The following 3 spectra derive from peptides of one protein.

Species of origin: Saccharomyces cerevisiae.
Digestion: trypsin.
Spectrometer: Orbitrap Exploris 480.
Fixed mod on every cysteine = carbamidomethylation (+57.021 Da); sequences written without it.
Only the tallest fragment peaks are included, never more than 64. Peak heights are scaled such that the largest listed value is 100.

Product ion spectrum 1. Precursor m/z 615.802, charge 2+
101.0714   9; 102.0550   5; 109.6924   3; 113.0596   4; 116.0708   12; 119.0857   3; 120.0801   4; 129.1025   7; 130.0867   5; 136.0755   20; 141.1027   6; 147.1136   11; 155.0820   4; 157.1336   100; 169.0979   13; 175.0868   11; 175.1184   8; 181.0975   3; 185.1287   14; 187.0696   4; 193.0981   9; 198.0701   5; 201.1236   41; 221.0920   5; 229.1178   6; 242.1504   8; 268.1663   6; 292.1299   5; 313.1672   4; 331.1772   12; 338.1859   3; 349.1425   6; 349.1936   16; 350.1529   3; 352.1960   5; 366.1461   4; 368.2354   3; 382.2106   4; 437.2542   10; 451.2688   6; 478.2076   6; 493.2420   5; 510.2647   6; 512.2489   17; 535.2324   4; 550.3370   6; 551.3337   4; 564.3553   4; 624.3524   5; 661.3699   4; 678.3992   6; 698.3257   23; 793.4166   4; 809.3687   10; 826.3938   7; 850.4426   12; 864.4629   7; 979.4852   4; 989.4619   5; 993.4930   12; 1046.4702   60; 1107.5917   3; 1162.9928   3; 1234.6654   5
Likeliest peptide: AIGYQWYW[+15.9949]K (confidence 0.90)
What each peak is:
a2 157.1336
y7 1046.4702
y4 698.3257
Y immonium 136.0755
y3 512.2489
y2 349.1936
b2 185.1287
y2-H2O 331.1772
y1 147.1136
y5-NH3 809.3687
Q immonium 101.0714
int(GY-CO) 193.0981
b3 242.1504
y5 826.3938
y1-H2O 129.1025
int(YQW) 478.2076
int(YQ) 292.1299
y6 989.4619
y1-NH3 130.0867
int(GY) 221.0920
int(GYQW) 535.2324
int(YW[+15.9949]) 366.1461
int(WY) 350.1529

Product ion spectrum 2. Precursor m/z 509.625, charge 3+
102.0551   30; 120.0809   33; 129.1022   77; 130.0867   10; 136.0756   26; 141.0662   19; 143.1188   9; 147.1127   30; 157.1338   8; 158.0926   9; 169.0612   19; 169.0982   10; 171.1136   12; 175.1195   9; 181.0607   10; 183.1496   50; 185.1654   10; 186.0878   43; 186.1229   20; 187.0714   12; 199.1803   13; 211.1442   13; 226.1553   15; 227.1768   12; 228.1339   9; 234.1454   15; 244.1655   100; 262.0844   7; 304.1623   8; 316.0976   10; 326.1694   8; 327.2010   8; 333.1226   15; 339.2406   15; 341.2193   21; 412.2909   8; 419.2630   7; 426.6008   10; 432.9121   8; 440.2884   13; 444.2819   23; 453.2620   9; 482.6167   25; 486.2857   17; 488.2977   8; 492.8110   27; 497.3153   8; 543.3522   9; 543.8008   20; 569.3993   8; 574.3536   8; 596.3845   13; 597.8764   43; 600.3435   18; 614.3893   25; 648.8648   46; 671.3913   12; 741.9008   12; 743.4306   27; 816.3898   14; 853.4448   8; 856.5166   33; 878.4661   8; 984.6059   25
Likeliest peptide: ANM[+15.9949]PIKIEAVSLPK (confidence 0.99)
What each peak is:
y2 244.1655
y1-H2O 129.1022
y11(2+) 597.8764
b2 186.0878
y8 856.5166
y1 147.1127
E immonium 102.0551
y9(2+) 492.8110
y7 743.4306
y9 984.6059
y6 614.3893
y4 444.2819
b2-NH3 169.0612
y2-H2O 226.1553
y3-H2O 339.2406
b3 333.1226
y6-H2O 596.3845
y12(2+) 671.3913
y1-NH3 130.0867
b3-NH3 316.0976
y5 543.3522
a2 158.0926

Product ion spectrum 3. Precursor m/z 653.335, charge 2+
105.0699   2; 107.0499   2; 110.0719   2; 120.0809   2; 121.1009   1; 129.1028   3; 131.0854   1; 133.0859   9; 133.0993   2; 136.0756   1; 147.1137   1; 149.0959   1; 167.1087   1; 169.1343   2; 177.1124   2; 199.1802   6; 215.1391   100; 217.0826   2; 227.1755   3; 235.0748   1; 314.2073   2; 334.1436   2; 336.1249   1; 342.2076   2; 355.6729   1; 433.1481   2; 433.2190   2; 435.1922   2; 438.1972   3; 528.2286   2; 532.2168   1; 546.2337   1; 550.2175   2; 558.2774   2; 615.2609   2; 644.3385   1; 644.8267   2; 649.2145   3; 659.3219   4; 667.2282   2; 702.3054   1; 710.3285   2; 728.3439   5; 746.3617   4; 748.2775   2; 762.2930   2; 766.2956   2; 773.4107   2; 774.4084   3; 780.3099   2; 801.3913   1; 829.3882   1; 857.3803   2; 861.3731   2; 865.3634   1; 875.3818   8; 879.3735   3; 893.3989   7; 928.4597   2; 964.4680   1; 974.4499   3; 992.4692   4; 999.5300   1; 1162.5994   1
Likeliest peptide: LLDTDTSM[+15.9949]VVPV (confidence 0.99)
What each peak is:
y2 215.1391
b8-H2O 875.3818
b8 893.3989
a2 199.1802
b7-H2O 728.3439
b9 992.4692
b6 659.3219
b7 746.3617
b2 227.1755
b9-H2O 974.4499
int(SM[+15.9949]V) 334.1436
b5 558.2774
prec-NH3(2+) 644.8267
y3 314.2073
b9-CH4SO 928.4597
int(TSM[+15.9949]V) 435.1922
b3 342.2076
int(DT) 217.0826
int(SM[+15.9949]) 235.0748
prec-H2O(2+) 644.3385
int(TSM[+15.9949]) 336.1249
y9 964.4680

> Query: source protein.
Cytochrome c oxidase subunit 2 (COX2, P00410).

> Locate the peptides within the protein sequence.
AIGYQWYWK (119-127), LLDTDTSMVVPV (160-171), ANMPIKIEAVSLPK (230-243).

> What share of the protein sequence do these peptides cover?
Sequence coverage is 14% (35 of 251 residues).